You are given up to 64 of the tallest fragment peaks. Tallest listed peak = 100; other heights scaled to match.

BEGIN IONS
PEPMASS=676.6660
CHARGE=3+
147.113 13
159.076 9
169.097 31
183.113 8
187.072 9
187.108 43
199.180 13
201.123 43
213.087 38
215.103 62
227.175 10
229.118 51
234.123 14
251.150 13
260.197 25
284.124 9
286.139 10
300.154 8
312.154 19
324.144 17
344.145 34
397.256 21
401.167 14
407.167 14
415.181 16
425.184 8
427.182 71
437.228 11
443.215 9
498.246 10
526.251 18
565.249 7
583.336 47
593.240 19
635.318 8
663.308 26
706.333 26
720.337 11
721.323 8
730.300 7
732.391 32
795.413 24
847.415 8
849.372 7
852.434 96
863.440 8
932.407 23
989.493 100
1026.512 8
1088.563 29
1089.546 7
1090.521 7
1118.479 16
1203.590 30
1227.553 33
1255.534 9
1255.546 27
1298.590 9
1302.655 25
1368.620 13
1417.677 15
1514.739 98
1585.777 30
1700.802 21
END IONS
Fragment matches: y1 at 147.11; int. DA-CO at 159.08; int. AP at 169.10; int. DA at 187.07; a2 at 187.11; int. DI-CO at 201.12; int. PD at 213.09; b2 at 215.10; int. DI at 229.12; int. HL at 251.15; y2 at 260.20; int. DAP at 284.12; int. IDA at 300.15; int. PDV at 312.15; int. WH at 324.14; int. DID at 344.15; y3 at 397.26; int. HGPD at 407.17; int. DIDA at 415.18; int. PDVD at 427.18; int. WHL at 437.23; b4 at 443.22; int. PDVDV at 526.25; y4 at 583.34; int. PDVDVH at 663.31; y6 at 795.41; y7 at 852.43; y8 at 989.49; y9 at 1088.56; y10 at 1203.59; y11 at 1302.66; y12 at 1417.68; y13 at 1514.74; y14 at 1585.78; y15 at 1700.80
Likeliest peptide: VDIDAPDVDVHGPDWHLK (confidence 99%)
Modifications: none
Matched intensity: 75%
Backbone bonds with an ion: 15 of 17
From protein: Neuroblast differentiation-associated protein AHNAK (AHNAK, Q09666)

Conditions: The specimen is from Homo sapiens. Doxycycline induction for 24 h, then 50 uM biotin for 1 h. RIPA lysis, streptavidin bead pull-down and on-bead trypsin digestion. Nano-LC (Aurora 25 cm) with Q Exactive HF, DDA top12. Sample details: material: cells; extract: streptavidin pull-down of biotinylated proteins. The enzyme used for digestion was trypsin. The instrument in this experiment was Q Exactive HF. The peak lists were processed by MaxQuant, which moves fragments of known charge to their 1+ m/z.